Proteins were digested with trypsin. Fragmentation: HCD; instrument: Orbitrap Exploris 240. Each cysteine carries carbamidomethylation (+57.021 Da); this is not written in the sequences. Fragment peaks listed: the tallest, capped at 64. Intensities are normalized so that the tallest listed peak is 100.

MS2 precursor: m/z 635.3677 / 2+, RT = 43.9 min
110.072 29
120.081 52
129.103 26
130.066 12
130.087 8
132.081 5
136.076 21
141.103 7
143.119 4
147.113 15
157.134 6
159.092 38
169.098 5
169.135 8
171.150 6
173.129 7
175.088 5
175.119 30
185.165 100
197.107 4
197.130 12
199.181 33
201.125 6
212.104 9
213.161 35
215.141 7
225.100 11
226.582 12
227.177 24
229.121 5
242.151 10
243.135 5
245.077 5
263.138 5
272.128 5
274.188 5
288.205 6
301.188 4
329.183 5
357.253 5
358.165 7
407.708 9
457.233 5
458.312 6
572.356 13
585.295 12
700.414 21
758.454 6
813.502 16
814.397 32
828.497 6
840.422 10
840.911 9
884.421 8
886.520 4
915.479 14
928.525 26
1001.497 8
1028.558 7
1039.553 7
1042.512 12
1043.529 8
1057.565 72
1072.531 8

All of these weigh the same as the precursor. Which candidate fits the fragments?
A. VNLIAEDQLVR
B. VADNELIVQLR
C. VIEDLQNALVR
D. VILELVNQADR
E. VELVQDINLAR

VIEDLQNALVR, candidate C. The number of matched b and y ions is 2 for A, 2 for B, 10 for C, 3 for D and 3 for E.

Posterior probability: 0.99
Peak assignments:
mz,ion
185.165,a2
1057.565,y9
213.161,b2
175.119,y1
928.525,y8
700.414,y6
813.502,y7
572.356,y5
1039.553,y9-H2O
358.165,int. IED
458.312,y4
457.233,b4
274.188,y2